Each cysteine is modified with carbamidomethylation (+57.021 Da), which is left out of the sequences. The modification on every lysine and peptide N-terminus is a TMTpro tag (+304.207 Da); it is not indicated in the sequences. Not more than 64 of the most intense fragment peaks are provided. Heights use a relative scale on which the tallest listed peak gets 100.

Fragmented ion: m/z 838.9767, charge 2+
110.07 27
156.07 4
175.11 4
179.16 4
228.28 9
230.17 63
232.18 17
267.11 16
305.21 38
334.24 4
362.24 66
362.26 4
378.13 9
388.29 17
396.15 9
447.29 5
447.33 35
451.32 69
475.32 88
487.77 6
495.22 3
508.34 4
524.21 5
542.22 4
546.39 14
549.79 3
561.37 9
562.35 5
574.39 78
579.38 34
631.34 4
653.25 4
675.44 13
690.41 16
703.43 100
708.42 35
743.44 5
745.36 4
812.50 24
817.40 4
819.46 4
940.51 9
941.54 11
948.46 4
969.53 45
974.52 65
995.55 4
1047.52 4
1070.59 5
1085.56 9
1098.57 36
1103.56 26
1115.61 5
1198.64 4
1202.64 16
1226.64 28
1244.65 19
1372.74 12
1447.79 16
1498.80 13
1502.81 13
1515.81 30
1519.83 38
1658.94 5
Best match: GIVEHEEQK [very strong, 99%]
Modifications: only the fixed ones
Theoretical neutral mass: 1675.9390 Da
Precursor error: -0.1 ppm
Share of listed intensity explained: 72%
Bonds covered: 7 of 8
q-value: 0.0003
Source protein: Splicing factor C9orf78 (C9orf78, Q9NZ63)
Precursor neutral mass: 1675.939 Da
Stretches of unproven order: H5-E6
Peak assignments: 703.43 = b4+, 475.32 = b2+, 574.39 = b3+, 451.32 = y1+, 362.24 = b1+, 974.52 = y5+, 969.53 = b6+, 305.21 = intact tag, 1098.57 = b7+, 708.42 = y3+, 447.33 = a2+, 579.38 = y2+, 1226.64 = b8+, 110.07 = imm. H, 1103.56 = y6+, 267.11 = EH internal, 1202.64 = y7+, 690.41 = y3-H2O+, 546.39 = a3+, 675.44 = a4+, 941.54 = a6+, 396.15 = EHE internal, 1085.56 = y6-H2O+, 561.37 = y2-H2O+, 487.77 = y5++, 1070.59 = a7+, 524.21 = HEEQ internal, 562.35 = y2-NH3+, 1198.64 = a8+, 334.24 = a1+, 495.22 = VEHE internal, 549.79 = b7++

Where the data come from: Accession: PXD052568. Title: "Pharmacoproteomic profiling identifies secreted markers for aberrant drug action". The biological material was derived from Homo sapiens. Recorded for this sample: strain: HepaRG. Cleavage enzyme: trypsin.